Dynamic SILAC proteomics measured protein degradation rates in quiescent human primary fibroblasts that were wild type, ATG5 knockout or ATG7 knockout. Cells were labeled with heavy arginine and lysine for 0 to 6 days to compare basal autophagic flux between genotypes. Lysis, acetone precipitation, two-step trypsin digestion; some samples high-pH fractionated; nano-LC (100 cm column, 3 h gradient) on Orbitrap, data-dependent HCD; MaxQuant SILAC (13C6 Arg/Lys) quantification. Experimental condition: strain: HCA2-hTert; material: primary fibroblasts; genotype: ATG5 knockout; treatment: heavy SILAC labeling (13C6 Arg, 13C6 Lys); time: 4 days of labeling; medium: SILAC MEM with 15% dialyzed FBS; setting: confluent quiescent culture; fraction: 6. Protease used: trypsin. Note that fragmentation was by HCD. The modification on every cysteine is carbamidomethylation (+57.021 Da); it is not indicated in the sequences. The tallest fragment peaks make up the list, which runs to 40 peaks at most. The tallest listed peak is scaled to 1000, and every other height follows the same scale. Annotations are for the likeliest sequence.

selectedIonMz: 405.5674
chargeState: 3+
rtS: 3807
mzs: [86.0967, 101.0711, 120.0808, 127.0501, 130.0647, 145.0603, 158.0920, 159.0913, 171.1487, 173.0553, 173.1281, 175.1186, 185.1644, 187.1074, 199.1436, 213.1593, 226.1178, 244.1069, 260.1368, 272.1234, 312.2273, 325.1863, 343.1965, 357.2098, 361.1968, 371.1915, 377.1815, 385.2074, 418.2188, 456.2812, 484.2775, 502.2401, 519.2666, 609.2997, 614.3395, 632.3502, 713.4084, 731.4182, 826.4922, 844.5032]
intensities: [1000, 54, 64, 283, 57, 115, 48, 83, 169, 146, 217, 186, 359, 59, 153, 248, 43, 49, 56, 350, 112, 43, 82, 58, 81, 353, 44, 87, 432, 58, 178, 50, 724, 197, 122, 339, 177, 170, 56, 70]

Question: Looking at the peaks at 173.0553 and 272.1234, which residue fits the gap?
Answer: For a gap of 99.0681, the match is valine (V), with residue mass 99.0684.

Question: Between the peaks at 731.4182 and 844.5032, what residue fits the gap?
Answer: The difference is 113.0850, which corresponds to leucine or isoleucine (L/I), residue mass 113.0841.

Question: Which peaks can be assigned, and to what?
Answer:
86.0967: L/I immonium
145.0603: a2
158.0920: y1-NH3
159.0913: W immonium
171.1487: internal-VV-CO
173.0553: b2
175.1186: y1
185.1644: internal-VI-CO
199.1436: internal-VV
213.1593: internal-VI
244.1069: internal-GW
260.1368: y4++
272.1234: b3
312.2273: internal-VVI
343.1965: a4
357.2098: y6-H2O++
361.1968: y2
371.1915: b4
418.2188: y3
456.2812: a5
484.2775: b5
502.2401: y4-NH3
519.2666: y4
614.3395: y5-H2O
632.3502: y5
713.4084: y6-H2O
731.4182: y6
826.4922: y7-H2O
844.5032: y7

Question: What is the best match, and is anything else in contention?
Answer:
  GDVVIVLTGWR	0.99